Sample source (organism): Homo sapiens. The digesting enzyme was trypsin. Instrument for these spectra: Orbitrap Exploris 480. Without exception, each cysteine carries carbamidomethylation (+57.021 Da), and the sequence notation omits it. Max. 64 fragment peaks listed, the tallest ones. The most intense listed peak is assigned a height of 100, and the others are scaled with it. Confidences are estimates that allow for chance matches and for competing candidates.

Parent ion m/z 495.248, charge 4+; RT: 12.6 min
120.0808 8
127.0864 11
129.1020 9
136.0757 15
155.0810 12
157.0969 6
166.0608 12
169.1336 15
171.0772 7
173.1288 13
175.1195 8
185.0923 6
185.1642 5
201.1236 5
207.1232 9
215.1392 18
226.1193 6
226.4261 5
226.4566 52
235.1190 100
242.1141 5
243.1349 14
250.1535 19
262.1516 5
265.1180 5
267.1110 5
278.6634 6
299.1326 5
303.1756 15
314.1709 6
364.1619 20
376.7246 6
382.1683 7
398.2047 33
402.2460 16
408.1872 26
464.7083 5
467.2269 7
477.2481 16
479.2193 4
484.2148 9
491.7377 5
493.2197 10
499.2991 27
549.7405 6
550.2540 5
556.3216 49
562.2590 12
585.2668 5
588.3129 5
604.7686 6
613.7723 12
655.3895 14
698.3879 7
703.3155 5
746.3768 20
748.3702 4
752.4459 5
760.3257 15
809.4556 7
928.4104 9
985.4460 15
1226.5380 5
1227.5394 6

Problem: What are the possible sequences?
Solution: SGDRGETGPAGP[Oxidation]AGPVGPVGAR (prob. 0.90)

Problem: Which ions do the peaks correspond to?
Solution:
| m/z | ion |
|---|---|
| 175.1195 | y_1+ |
| 226.1193 | int GPA |
| 242.1141 | int AGP[Oxidation] |
| 250.1535 | y_5++ |
| 278.6634 | y_6++ |
| 299.1326 | int GP[Oxidation]AG |
| 303.1756 | y_3+ |
| 376.7246 | y_8++ |
| 402.2460 | y_4+ |
| 464.7083 | b_10++ |
| 467.2269 | int PAGP[Oxidation]AG |
| 484.2148 | b_11-H2O++ |
| 493.2197 | b_11++ |
| 499.2991 | y_5+ |
| 549.7405 | b_12++ |
| 556.3216 | y_6+ |
| 585.2668 | b_13++ |
| 604.7686 | b_14-H2O++ |
| 613.7723 | b_14++ |
| 655.3895 | y_7+ |
| 703.3155 | b_16-NH3++ |
| 752.4459 | y_8+ |
| 760.3257 | b_8+ |
| 809.4556 | y_9+ |
| 928.4104 | b_10+ |
| 985.4460 | b_11+ |
| 1226.5380 | b_14+ |
| 1227.5394 | b_14+ isotope |

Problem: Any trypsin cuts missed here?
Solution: 1: after R4.

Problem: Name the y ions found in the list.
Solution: y1, y3, y4, y5, y6, y7, y8 and y9.

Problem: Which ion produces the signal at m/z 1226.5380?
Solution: m/z: 1226.5380 | Ion: b_14+ | Description: the first 14 residues (SGDRGETGPAGPAG), charge 1+